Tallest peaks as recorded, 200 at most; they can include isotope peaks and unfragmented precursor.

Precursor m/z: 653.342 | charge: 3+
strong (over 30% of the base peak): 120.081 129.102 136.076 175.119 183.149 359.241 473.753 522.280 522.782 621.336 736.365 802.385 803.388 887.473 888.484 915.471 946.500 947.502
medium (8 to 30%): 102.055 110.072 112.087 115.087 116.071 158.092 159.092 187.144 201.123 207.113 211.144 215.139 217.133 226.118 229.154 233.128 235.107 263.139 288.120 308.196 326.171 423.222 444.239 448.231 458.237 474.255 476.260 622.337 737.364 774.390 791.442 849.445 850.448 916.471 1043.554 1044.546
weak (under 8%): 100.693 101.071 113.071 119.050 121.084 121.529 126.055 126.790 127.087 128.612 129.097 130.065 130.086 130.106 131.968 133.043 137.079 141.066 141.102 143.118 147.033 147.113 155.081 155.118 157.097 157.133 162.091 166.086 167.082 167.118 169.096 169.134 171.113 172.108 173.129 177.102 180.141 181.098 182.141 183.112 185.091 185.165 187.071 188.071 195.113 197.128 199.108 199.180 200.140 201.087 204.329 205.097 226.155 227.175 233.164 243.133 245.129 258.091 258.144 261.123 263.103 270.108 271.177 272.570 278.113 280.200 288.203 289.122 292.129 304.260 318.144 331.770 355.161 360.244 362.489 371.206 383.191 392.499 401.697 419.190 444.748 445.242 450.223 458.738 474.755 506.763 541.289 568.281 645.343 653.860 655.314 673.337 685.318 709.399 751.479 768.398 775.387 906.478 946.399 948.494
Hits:
#1 FSGRPGAELPPLDFDALR (99%)
PTMs: none | Monoisotopic mass: 1957.0058 Da | Explained intensity: 67% | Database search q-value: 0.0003 | Residues the ladder does not order: F1-S2, P5-A7, F14-D15
Peak annotations: 102.06 [imm(E)], 112.09 [imm(R-NH3)], 120.08 [imm(F)], 121.08 [imm(F)+i], 127.09 [internal-PG-CO], 155.08 [internal-PG], 158.09 [y1-NH3], 167.12 [internal-PP-CO], 175.12 [y1], 183.15 [internal-LP-CO], 187.07 [internal-DA], 195.11 [internal-PP], 201.09 [internal-AE], 207.11 [a2], 211.14 [internal-LP], 215.14 [internal-EL-CO], 226.12 [internal-PGA], 235.11 [b2], 243.13 [internal-EL], 263.10 [internal-DF], 271.18 [y2-NH3], 288.20 [y2], 292.13 [b3], 308.20 [internal-LPP], 326.17 [internal-PLD], 355.16 [internal-PGAE], 359.24 [y3], 360.24 [y3+i], 401.70 [b8^2], 423.22 [internal-PPLD], 448.23 [b4], 458.24 [b9^2], 458.74 [b9^2+i], 473.75 [y8^2], 474.26 [y8^2+i], 474.76 [y8^2+2i], 506.76 [b10^2], 522.28 [y9^2], 522.78 [y9^2+i], 621.34 [y5], 622.34 [y5+i], 673.34 [b7], 685.32 [internal-PPLDFD], 736.37 [y6], 737.36 [y6+i], 774.39 [a8], 775.39 [a8+i], 802.39 [b8], 803.39 [b8+i], 849.45 [y7], 850.45 [y7+i], 887.47 [a9], 888.48 [a9+i], 915.47 [b9], 916.47 [b9+i], 946.50 [y8], 947.50 [y8+i], 1043.55 [y9]

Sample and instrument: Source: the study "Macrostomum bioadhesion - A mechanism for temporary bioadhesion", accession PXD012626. Taxonomy: Macrostomum lignano. Conditions of this sample: strain: DV1. Proteins were proteolysed with trypsin. Note that the data were acquired on Q Exactive with HCD fragmentation.